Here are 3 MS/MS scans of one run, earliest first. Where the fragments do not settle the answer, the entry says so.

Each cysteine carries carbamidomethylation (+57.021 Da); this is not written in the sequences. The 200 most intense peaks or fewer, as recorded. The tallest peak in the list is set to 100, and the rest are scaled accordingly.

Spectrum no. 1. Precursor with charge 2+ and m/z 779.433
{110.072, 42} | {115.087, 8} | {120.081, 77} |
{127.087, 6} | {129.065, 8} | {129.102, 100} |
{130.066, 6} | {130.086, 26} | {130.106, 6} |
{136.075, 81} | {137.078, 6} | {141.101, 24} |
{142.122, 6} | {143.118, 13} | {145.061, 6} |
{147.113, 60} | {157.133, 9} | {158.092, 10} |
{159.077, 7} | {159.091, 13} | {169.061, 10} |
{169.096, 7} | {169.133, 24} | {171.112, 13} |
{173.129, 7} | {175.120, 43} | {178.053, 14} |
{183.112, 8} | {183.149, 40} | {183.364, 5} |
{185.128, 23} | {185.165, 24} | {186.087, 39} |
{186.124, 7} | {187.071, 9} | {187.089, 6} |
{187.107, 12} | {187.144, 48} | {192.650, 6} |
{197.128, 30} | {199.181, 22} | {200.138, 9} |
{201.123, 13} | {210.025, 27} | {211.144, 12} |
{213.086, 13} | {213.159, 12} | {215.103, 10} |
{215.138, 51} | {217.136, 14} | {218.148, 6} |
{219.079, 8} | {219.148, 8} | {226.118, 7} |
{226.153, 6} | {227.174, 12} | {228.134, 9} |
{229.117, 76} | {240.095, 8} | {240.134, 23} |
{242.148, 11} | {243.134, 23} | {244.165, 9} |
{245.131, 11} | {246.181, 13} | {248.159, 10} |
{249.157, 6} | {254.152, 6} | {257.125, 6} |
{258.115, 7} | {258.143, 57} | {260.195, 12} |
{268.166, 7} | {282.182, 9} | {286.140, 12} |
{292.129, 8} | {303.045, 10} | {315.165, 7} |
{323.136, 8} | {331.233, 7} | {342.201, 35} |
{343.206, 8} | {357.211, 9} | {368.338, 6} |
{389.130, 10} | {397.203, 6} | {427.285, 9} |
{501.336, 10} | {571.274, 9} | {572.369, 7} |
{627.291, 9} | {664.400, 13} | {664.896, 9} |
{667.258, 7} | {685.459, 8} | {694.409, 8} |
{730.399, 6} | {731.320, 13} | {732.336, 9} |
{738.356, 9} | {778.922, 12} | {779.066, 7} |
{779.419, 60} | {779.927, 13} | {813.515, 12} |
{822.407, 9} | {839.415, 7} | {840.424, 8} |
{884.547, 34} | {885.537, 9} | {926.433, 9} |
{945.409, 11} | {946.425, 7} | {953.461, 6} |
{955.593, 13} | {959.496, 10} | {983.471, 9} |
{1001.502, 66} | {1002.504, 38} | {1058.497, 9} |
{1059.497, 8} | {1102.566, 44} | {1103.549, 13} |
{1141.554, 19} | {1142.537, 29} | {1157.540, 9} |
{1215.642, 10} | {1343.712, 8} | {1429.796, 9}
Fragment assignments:
147.11  y(1) +K
218.15  y(2) +A
331.23  y(3) +L
501.34  y(5) +GI
572.37  y(6) +A
685.46  y(7) +L
813.52  y(8) +Q
884.55  y(9) +A
955.59  y(10) +A
1343.71  y(14)
215.14  b(2) +LT
129.10  y(1)-H2O
130.09  y(1)-NH3
200.14  y(2)-H2O
201.12  y(2)-NH3
427.29  y(4)-NH3
197.13  b(2)-H2O
254.15  b(3)-H2O
187.14  a(2)
244.17  a(3)
779.42  p 2+
130.11  y(1)-H2O iso1
779.93  p 2+ iso1
Top hit: LTGDDTAAQLAGILAK, probability 99%
Mods: none
Bond coverage: 10 of 15
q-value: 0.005
Specificity: one end was not made by the enzyme

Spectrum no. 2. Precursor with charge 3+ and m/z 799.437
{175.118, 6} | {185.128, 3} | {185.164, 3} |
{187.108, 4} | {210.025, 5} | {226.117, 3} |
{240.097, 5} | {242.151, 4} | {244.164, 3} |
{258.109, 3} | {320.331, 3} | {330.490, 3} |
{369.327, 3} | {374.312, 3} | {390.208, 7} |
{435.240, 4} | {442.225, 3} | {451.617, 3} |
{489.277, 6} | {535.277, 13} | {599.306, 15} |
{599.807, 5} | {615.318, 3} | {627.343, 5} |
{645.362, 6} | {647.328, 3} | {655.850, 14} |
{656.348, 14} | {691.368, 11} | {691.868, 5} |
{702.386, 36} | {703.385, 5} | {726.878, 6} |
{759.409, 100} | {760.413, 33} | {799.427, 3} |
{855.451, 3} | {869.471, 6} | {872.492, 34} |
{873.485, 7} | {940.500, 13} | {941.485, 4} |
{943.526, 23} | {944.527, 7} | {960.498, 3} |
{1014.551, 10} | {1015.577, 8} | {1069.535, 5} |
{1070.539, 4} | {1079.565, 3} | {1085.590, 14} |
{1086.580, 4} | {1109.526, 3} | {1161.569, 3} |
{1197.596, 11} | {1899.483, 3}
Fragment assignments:
175.12  y(1) +R
390.21  y(4) +GAS
489.28  y(5) +V
645.36  y(7) +GV
702.39  y(8) +G
759.41  y(9) +G
872.49  y(10) +L
943.53  y(11) +A
1014.55  y(12) +A
1085.59  y(13) +A
627.34  b(6)
869.47  b(8) +EL
435.24  b(8) 2+
940.50  b(9) +A
1069.54  b(10) +E
535.28  b(10) 2+
1197.60  b(11) +Q
599.31  b(11) 2+
655.85  b(12) 2+ +L
691.37  b(13) 2+ +A
726.88  b(14) 2+ +A
855.45  y(10)-NH3
647.33  b(12)-NH3 2+
187.11  a(2)
185.13  internal LA
240.10  internal EQ-H2O
242.15  internal QL
258.11  internal EQ
442.23  internal LAEQ
599.81  b(11) 2+ iso1
656.35  b(12) 2+ iso1
691.87  b(13) 2+ iso1
703.39  y(8) iso1
760.41  y(9) iso1
944.53  y(11) iso1
1070.54  b(10) iso1
Top hit: DVNKGIELAEQLAAALGGGVVGASR as its M+1 isotope, probability 99%
Mods: none
Bond coverage: 15 of 24
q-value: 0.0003

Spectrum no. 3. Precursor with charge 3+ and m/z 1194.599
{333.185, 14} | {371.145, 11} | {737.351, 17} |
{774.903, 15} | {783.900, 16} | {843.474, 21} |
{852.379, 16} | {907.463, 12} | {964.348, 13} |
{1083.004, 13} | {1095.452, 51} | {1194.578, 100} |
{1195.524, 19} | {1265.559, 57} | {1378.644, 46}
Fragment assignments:
333.19  y(3) +TGR
737.35  y(7)
852.38  y(8) +D
1095.45  y(10) +EN
1265.56  y(12) +AV
1378.64  y(13) +I
843.47  b(9)
1194.58  p 3+
Top hit: IQGIGAGFVPDVLDTTVYDEIIAVENDDAFATGR, probability 60%

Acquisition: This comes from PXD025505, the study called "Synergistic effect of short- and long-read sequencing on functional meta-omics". Experimental condition: organism: human gut metagenome; material: feces; clinical group: healthy; extract: protein fraction from sequential DNA/RNA/protein extraction, in-gel tryptic digest. The proteins had been digested by trypsin. The spectra were recorded on Q Exactive HF.